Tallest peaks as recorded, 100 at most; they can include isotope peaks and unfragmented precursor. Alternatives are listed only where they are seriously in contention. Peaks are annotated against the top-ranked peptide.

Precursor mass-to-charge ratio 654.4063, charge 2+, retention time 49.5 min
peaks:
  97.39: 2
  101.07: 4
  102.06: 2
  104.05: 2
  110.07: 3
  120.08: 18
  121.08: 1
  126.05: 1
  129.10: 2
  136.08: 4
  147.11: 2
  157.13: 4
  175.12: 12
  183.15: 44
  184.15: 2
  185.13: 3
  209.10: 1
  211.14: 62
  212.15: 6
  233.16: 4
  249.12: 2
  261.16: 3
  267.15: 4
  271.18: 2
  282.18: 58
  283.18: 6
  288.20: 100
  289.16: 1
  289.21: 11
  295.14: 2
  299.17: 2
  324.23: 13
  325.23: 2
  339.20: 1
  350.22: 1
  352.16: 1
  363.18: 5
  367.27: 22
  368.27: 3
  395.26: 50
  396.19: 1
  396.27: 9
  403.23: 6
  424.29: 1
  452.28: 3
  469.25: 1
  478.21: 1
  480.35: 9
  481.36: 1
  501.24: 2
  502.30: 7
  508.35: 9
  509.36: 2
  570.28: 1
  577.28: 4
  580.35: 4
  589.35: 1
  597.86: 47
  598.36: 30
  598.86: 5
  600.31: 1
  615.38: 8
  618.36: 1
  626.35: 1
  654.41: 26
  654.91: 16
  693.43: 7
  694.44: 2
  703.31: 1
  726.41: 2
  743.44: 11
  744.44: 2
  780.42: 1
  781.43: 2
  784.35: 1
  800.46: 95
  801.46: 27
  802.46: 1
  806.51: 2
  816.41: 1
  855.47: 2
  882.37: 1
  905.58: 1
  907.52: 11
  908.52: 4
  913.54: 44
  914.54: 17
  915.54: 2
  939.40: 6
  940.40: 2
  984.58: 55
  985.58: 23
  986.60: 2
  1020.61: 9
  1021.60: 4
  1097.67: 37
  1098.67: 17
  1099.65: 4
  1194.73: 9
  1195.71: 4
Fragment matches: [(288.20, "y2"), (800.46, "y7"), (211.14, "b2"), (282.18, "int(PLA)"), (984.58, "y9"), (395.26, "b4"), (597.86, "y11^2+"), (183.15, "a2"), (913.54, "y8"), (1097.67, "y10"), (598.36, "y11^2+ isotope"), (801.46, "y7 isotope"), (654.41, "prec^2+"), (985.58, "y9 isotope"), (367.27, "a4"), (914.54, "y8 isotope"), (1098.67, "y10 isotope"), (654.91, "prec^2+ isotope"), (324.23, "b3"), (175.12, "y1"), (743.44, "y6"), (289.21, "y2 isotope"), (396.27, "b4 isotope"), (1020.61, "b10"), (508.35, "b5"), (480.35, "a5"), (1194.73, "y11"), (615.38, "y5"), (502.30, "y4"), (693.43, "b7"), (403.23, "y3"), (283.18, "int(PLA) isotope"), (212.15, "b2 isotope"), (598.86, "y11^2+ 2nd isotope"), (157.13, "int(LA-CO)"), (580.35, "int(PLAIGQ)"), (101.07, "imm Q"), (452.28, "int(PLAIG)"), (368.27, "a4 isotope"), (185.13, "int(LA)"), (744.44, "y6 isotope"), (726.41, "y6-NH3"), (986.60, "y9 2nd isotope"), (184.15, "a2 isotope"), (806.51, "b8"), (915.54, "y8 2nd isotope"), (325.23, "b3 isotope"), (694.44, "b7 isotope"), (509.36, "b5 isotope"), (299.17, "int(IGQ)"), (271.18, "y2-NH3"), (589.35, "y11-NH3^2+"), (481.36, "a5 isotope"), (802.46, "y7 2nd isotope"), (905.58, "b9")]
Putative IDs:
1. IPLAIGQIVDIR, 0.99
Theoretical neutral mass: 1306.7973 Da; Explained intensity: 89%; Source protein: Vitellogenin domain-containing protein (NEZAVI_LOCUS15020, A0A9P0HSY0); Taxon: Nezara viridula; Neutral mass: 1306.798 Da

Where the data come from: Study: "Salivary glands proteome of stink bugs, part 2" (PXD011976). Species of origin: Nezara viridula. Experimental condition: material: salivary glands; sex and stage: mature female; extract: soluble protein extract, trypsin digest. Protease: trypsin. The data come from Q Exactive Plus.